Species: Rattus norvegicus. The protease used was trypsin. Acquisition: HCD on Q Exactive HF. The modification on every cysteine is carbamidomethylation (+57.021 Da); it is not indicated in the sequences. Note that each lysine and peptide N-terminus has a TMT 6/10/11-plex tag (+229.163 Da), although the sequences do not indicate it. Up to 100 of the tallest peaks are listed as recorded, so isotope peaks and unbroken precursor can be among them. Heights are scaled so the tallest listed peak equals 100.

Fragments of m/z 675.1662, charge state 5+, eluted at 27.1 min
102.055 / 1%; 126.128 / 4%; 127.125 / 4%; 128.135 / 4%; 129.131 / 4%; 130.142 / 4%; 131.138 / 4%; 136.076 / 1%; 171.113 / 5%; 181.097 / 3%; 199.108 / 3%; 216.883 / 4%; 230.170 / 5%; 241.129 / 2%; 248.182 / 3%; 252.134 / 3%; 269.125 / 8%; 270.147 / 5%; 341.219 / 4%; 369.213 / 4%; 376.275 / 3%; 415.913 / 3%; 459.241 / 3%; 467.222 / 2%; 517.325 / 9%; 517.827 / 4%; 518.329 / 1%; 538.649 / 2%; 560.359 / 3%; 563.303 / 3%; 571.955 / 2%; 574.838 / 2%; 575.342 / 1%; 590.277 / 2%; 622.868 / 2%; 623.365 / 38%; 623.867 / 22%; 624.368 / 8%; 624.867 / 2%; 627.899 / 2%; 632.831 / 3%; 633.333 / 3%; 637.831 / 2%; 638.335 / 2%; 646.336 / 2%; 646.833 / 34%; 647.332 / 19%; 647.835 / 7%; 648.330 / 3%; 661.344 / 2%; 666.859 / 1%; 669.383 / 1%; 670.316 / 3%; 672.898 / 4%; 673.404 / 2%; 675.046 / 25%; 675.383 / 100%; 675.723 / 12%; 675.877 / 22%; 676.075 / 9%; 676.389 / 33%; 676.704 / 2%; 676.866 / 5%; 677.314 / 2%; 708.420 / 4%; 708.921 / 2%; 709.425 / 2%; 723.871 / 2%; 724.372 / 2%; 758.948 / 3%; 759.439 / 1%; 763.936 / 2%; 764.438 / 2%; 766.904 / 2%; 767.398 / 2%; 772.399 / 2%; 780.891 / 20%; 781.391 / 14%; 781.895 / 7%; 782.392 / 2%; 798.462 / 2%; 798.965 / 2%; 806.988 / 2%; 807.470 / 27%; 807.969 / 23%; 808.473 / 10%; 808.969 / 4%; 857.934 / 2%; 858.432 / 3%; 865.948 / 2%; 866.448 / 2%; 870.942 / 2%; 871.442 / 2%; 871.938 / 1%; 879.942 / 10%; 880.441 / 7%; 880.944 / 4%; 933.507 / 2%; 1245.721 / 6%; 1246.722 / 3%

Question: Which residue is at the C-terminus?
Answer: Lysine (K)

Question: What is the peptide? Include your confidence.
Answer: GGDMSEEKPGNPTPTAVPDGENKK
Assignment confidence: high, 99%

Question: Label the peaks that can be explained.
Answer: 376.275 [y1]; 517.325 [y5++]; 574.838 [y6++]; 1245.721 [y7]; 623.365 [y7++]; 415.913 [y7+++]; 672.898 [y8++]; 708.420 [y9++]; 758.948 [y10++]; 807.470 [y11++]; 538.649 [y11+++]; 459.241 [b3]; 590.277 [b4]; 677.314 [b5]; 646.833 [b8++]; 723.871 [b10++]; 780.891 [b11++]; 879.942 [b13++]; 798.462 [y11-H2O++]; 637.831 [b8-H2O++]; 870.942 [b13-H2O++]; 171.113 [AV internal]; 181.097 [PT-H2O internal]; 199.108 [PT internal]; 252.134 [PTA-H2O internal]; 269.125 [PGN internal]; 270.147 [PTA internal]; 369.213 [PTAV internal]; 102.055 [Imm-E]; 230.170 [intact tag]; 126.128 [reporter ion]; 127.125 [reporter ion]; 128.135 [reporter ion]; 129.131 [reporter ion]; 130.142 [reporter ion]; 131.138 [reporter ion]; 517.827 [y5++ 13C]; 518.329 [y5++ 13C2]; 575.342 [y6++ 13C]; 623.867 [y7++ 13C]; 624.368 [y7++ 13C2]; 624.867 [y7++ 13C3]; 638.335 [b8-H2O++ 13C]; 647.332 [b8++ 13C]; 647.835 [b8++ 13C2]; 673.404 [y8++ 13C]; 708.921 [y9++ 13C]; 709.425 [y9++ 13C2]; 724.372 [b10++ 13C]; 781.391 [b11++ 13C]; 781.895 [b11++ 13C2]; 782.392 [b11++ 13C3]; 798.965 [y11-H2O++ 13C]; 807.969 [y11++ 13C]; 808.473 [y11++ 13C2]; 808.969 [y11++ 13C3]; 871.442 [b13-H2O++ 13C]; 871.938 [b13-H2O++ 13C2]; 880.441 [b13++ 13C]; 880.944 [b13++ 13C2]; 1246.722 [y7 13C]

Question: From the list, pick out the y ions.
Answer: y1, y5, y6, y7, y8, y9, y10 and y11.

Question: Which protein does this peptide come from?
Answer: Thioredoxin-related transmembrane protein 2 (Tmx2, Q5XIK2), residues 270 to 293.

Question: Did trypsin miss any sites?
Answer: 1, on the C-terminal side of K23.